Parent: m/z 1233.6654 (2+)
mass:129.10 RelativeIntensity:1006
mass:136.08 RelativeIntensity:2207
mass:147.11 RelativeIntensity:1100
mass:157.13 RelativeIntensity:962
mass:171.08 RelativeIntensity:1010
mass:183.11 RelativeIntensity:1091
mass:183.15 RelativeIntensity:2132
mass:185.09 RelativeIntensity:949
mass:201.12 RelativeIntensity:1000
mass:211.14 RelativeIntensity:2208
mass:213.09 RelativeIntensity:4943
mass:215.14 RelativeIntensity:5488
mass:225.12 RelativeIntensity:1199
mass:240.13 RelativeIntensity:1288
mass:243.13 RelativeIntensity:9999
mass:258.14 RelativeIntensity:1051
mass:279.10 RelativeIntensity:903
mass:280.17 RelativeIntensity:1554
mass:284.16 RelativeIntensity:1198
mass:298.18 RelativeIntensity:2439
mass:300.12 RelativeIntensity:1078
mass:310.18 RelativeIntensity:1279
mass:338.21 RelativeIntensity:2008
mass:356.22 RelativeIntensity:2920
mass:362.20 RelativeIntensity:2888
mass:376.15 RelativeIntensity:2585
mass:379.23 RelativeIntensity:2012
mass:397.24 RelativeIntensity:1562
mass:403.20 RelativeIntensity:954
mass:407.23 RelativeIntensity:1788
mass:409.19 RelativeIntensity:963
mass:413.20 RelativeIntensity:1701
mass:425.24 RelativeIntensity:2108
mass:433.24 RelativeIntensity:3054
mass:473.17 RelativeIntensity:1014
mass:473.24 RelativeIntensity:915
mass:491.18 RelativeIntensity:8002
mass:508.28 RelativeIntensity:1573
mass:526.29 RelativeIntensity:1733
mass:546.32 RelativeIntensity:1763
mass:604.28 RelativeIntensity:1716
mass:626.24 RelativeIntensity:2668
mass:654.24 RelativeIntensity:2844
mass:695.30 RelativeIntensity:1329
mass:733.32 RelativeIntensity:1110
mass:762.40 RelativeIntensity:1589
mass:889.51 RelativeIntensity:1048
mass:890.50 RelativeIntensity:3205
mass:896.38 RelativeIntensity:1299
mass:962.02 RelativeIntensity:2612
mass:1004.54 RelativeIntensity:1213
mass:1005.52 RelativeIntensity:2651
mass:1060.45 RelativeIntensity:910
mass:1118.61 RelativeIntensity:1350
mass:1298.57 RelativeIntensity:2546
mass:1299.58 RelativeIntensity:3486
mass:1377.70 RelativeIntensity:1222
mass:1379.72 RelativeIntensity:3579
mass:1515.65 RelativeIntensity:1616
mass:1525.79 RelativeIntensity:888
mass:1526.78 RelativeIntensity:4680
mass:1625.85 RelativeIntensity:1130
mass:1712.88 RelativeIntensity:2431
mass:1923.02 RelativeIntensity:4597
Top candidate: ELISTPISVFFNIDKTN[+0.9840]IASQK
Confidence: 0.98
Monoisotopic mass: 2465.3054 Da | Precursor error: +4.4 ppm | Intensity explained: 56% | Cleavages seen: 15 of 21 | Residues the ladder does not order: E1-L2, S4-T5, P6-I7, F11-N12, T16-N17, S20-Q21
Assigned peaks:
- 243.13: b2
- 215.14: a2
- 1526.78: y13
- 1923.02: y17
- 1379.72: y12
- 890.50: y8
- 433.24: y4
- 356.22: b3
- 362.20: y3
- 1005.52: y9
- 962.02: y17++
- 298.18: PIS internal
- 1712.88: y15
- 211.14: PI internal
- 183.15: PI-CO internal
- 425.24: b4-H2O
- 338.21: b3-H2O
- 546.32: y5
- 526.29: b5-H2O
- 762.40: y7
- 397.24: PISV internal
- 280.17: PIS-H2O internal
- 1118.61: y10
- 225.12: b2-H2O
- 1625.85: y14
- 147.11: y1
- 183.11: IS-H2O internal
- 258.14: y2-NH3
- 129.10: y1-H2O
- 201.12: IS internal
- 409.19: FFN internal

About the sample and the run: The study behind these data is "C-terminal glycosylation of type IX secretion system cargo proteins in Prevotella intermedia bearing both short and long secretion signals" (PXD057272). Biological source: Prevotella intermedia ATCC 25611 = DSM 20706. The peptides come from proteins digested with trypsin. Acquired on Orbitrap Fusion Lumos.